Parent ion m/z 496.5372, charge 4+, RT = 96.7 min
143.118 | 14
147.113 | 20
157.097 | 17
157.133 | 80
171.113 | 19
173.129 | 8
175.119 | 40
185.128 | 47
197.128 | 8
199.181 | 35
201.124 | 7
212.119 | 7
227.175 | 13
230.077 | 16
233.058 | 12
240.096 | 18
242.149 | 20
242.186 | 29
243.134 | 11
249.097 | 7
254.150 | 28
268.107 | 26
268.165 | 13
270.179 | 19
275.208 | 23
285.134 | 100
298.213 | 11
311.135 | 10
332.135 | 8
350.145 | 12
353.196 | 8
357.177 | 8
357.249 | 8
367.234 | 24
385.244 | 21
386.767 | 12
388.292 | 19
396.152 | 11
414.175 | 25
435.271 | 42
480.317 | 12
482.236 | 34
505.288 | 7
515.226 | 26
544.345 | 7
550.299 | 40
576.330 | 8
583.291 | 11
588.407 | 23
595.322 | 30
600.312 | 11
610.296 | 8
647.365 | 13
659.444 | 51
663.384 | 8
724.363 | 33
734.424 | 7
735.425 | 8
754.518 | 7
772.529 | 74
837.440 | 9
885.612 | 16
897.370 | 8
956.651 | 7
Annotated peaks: b2 (285.13), y7 (772.53), y6 (659.44), b4 (515.23), b3 (414.18), y2 (275.21), y5 (588.41), internal-LATV (385.24), internal-GLA (242.15), y1 (147.11), y3 (388.29), y8 (885.61), y7^2 (386.77), internal-LAI (298.21), b5-18 (610.30), y10^3 (357.25), internal-DGLA (357.18), b8-17 (897.37), y7-18 (754.52), y9 (956.65)
Match: FHETLNDGLAILATVIKK - 0.99
Mods: none | Monoisotopic mass: 1982.1201 Da | Intensity explained: 37% | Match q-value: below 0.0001 | Species: Priestia megaterium | Precursor neutral mass: 1982.120 Da

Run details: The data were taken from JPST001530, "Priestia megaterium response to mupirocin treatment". Biological source: Priestia megaterium NBRC 15308 = ATCC 14581. Experimental condition: strain: NBRC 15308 (ATCC 14581). Protease used: trypsin. MS used: Q Exactive.